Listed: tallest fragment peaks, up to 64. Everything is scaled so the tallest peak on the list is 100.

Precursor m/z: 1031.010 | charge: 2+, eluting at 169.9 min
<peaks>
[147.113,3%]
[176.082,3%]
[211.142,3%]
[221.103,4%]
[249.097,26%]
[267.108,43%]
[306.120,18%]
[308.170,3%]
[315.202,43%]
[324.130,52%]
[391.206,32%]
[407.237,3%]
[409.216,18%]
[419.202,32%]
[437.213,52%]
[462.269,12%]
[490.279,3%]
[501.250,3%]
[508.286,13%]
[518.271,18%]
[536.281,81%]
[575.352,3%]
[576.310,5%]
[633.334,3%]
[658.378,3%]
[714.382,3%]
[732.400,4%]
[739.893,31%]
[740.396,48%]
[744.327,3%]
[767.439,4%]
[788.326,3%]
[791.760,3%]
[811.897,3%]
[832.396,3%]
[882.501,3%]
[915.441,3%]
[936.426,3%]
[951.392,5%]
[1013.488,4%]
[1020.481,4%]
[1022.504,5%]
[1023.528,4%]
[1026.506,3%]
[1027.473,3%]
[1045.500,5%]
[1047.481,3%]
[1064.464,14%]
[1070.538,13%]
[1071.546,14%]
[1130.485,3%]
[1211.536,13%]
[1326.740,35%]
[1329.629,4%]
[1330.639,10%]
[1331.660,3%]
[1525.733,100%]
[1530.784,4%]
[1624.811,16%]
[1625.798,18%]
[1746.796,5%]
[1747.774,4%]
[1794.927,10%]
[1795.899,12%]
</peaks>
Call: EHGIVPVTSDC[+57.0215]QYLFPAK 99%
Share of listed intensity explained: 63%
Bonds covered: 11 of 17
Protein match: THO complex subunit 5 (THOC5, Q13769)
Protein positions: 497-514
Residues the ladder does not order: E1-H2, T8-D10, C11-Y13, P16-A17
What each peak is: 147.113 = y1 | 249.097 = b2-H2O | 267.108 = b2 | 306.120 = b3-H2O | 308.170 = internal HGI | 315.202 = y3 | 324.130 = b3 | 407.237 = internal HGIV | 409.216 = a4 | 419.202 = b4-H2O | 437.213 = b4 | 462.269 = y4 | 508.286 = a5 | 518.271 = b5-H2O | 536.281 = b5 | 575.352 = y5 | 633.334 = b6 | 732.400 = b7 | 1022.504 = parent-NH3++ | 1026.506 = y8 | 1211.536 = y10-NH3 | 1525.733 = y13 | 1624.811 = y14 | 1746.796 = b15

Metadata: The sample is from Homo sapiens. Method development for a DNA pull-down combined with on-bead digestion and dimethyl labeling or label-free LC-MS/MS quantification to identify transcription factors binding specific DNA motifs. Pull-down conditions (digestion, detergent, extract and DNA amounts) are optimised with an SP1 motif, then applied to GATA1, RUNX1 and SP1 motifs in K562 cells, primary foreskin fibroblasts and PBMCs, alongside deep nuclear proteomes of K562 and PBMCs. Ion dissociation was performed by HCD.